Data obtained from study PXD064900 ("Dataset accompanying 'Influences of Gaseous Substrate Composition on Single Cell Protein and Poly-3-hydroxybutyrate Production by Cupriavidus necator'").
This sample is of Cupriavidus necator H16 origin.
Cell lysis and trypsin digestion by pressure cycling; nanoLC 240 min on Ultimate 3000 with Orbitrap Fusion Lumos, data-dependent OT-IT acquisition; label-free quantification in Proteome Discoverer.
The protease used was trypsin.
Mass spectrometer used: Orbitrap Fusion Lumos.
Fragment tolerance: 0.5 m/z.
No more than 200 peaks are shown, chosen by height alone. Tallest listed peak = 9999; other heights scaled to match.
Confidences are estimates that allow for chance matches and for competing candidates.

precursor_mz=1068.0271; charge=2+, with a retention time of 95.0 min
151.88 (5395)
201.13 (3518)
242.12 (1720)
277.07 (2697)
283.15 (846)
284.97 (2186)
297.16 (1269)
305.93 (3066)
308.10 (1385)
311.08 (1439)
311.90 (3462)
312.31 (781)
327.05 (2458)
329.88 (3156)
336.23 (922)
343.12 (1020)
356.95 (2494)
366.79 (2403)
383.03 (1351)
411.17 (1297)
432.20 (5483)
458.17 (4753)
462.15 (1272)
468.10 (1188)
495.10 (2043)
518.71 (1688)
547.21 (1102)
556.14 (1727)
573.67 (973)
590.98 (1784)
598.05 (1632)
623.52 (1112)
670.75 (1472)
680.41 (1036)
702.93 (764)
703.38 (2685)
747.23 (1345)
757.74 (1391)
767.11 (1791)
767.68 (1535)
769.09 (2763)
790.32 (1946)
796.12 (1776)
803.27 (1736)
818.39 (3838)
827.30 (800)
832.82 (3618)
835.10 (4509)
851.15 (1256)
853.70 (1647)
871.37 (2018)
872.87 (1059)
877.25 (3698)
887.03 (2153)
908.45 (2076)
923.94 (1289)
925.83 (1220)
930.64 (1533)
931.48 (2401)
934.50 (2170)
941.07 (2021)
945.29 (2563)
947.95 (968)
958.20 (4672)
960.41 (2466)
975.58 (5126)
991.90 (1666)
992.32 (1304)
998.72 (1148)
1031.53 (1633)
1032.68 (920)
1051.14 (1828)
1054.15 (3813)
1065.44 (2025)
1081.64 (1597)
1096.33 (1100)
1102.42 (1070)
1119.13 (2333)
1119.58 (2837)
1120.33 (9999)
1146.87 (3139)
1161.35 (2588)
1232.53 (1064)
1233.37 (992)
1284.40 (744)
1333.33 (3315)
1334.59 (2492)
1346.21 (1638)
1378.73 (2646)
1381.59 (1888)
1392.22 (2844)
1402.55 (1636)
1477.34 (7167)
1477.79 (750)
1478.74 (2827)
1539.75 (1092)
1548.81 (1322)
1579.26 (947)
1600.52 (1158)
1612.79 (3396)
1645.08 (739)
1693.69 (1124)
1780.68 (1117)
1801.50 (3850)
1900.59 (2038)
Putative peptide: VTLQDTGSTLQDETVDSAVR
Conf.: 0.90
Close rivals: none found
Theoretical neutral mass: 2134.0390 Da | Precursor mass error: +0.3 ppm | Intensity explained: 14% | Bonds covered: 9 of 19 | Observed mass: 2134.040 Da
Fragment annotation:
y_4	432.20
y_5	547.21
y_7	747.23
y_10	1119.58
y_11	1232.53
y_12	1333.33
y_14	1477.34
y_16	1693.69
b_2	201.13
y_10-NH3	1102.42
y_13-H2O	1402.55
y_11 M+1	1233.37